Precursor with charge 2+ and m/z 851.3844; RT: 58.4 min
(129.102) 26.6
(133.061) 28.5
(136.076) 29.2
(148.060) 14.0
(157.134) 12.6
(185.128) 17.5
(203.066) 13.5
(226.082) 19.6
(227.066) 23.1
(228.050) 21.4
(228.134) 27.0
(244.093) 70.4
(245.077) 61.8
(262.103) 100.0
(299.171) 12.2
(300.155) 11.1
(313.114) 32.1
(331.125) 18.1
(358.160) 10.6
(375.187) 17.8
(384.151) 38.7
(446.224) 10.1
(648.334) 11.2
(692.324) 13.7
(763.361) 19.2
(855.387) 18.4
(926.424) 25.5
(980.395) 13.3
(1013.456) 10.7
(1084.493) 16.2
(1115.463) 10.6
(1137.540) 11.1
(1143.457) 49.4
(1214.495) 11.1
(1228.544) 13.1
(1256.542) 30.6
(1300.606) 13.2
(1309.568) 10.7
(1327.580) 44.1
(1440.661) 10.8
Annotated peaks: [(148.060, "y1 +E"), (262.103, "y2 +N"), (375.187, "y3 +L"), (446.224, "y4 +A"), (1137.540, "y10"), (1300.606, "y11 +Y"), (244.093, "b2 +DQ"), (331.125, "b3 +S"), (980.395, "b9"), (1143.457, "b10 +Y"), (1256.542, "b11 +I"), (1327.580, "b12 +A"), (1440.661, "b13 +L"), (245.077, "y2-NH3"), (358.160, "y3-NH3"), (226.082, "b2-H2O"), (227.066, "b2-NH3"), (313.114, "b3-H2O"), (384.151, "b4-H2O"), (1309.568, "b12-H2O"), (1115.463, "a10"), (1228.544, "a11"), (157.134, "int. IA-CO"), (185.128, "int. IA"), (228.134, "int. LN"), (299.171, "int. ALN"), (136.076, "Imm-Y")]
Peptide matches:
1. DQSAYDGKDYIALNE: 99%
Chemical formula: C73H108N18O29; Calculated monoisotopic mass: 1700.7530 Da; Cleavages seen: 10 of 14; Protein match: HLA class I histocompatibility antigen, C alpha chain (HLA-C, P10321); Residues: 138-152; Measured neutral mass: 1700.754 Da; Residues whose order the peaks leave open: D1-Q2, D6-D9

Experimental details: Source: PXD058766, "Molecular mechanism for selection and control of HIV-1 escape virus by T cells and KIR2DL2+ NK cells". Species in the dataset: Homo sapiens and Human immunodeficiency virus 1. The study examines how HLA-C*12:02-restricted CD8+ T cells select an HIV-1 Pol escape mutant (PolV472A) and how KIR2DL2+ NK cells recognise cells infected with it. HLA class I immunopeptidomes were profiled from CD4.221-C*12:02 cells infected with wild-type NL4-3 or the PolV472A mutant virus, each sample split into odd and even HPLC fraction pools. Experimental condition: strain: CD4.221-C*12:02; material: B lymphoblastoid cells; treatment: HIV-1 NL4-3 PolV472A infection; genotype: virus Pol V472A mutant; time: 3 days post infection; extract: HLA class I peptides (W6/32 immunoprecipitation); fraction: even fraction pool. Data were acquired on peptides that had not been treated with a protease. Instrument for these spectra: Q Exactive HF.